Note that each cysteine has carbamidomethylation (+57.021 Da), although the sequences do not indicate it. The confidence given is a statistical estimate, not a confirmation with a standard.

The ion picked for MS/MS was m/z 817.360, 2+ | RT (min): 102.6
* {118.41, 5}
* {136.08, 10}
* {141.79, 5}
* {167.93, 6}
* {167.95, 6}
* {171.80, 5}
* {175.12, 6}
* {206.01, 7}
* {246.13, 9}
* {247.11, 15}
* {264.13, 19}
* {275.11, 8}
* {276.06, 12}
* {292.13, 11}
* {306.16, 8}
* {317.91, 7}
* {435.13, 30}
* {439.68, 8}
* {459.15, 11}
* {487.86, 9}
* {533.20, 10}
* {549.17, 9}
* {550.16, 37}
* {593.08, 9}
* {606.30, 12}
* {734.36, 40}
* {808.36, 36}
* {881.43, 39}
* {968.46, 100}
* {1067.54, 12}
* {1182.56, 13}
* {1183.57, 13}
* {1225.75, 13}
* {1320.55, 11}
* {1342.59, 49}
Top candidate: QYCDVSFQTQAMR (prob. 0.99)
Modified residues: only the fixed ones
Precursor neutral mass: 1632.705 Da
Order not shown by the fragments: Q1-Y2, T9-A11
Assigned peaks:
mz,ion
136.08,immonium Y
175.12,y1
264.13,a2
275.11,b2-NH3
276.06,internal-CD
292.13,b2
306.16,y2
435.13,b3-NH3
549.17,b4-H2O
550.16,b4-NH3
606.30,y5
734.36,y6
808.36,p-H2O++
881.43,y7
968.46,y8
1067.54,y9
1182.56,y10
1183.57,y10 isotope
1342.59,y11

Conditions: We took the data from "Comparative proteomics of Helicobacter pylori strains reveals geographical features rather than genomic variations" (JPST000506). Proteolytic enzyme: trypsin.